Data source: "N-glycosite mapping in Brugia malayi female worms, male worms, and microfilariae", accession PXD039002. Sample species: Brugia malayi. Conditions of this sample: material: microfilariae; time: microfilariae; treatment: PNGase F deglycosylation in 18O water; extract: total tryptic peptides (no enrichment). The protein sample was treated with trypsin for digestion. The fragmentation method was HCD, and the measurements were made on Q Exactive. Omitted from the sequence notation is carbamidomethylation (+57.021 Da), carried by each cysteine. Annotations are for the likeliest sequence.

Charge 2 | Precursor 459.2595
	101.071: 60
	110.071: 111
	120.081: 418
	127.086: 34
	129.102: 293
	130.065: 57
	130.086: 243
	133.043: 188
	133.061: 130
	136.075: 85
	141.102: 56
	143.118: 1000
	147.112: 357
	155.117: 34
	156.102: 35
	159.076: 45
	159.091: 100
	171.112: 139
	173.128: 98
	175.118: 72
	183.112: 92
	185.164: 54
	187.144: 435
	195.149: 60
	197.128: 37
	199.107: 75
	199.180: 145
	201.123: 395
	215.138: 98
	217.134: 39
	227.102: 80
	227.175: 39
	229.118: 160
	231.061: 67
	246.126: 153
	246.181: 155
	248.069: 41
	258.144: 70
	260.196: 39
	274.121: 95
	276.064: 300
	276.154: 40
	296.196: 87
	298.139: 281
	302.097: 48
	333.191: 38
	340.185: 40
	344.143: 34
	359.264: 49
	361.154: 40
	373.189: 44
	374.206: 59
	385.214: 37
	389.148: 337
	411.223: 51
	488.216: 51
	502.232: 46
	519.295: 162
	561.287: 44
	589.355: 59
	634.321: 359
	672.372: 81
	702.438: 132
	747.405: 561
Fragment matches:
* 147.112 = y1 +K
* 246.181 = y2 +V
* 359.264 = y3 +L
* 519.295 = y4 +C
* 634.321 = y5 +D
* 747.405 = y6 +I
* 374.206 = y6 2+
* 171.112 = b2 +GL
* 129.102 = y1-H2O
* 130.086 = y1-NH3
* 143.118 = a2
* 373.189 = internal CLV
* 389.148 = internal IDC
* 488.216 = internal DCLV
* 502.232 = internal LIDC
* 133.043 = C(cam) immonium
Suggested sequence: GLIDCLVK
Assignment confidence: 99%
Mods: only the fixed ones; Bond coverage: 6 of 7; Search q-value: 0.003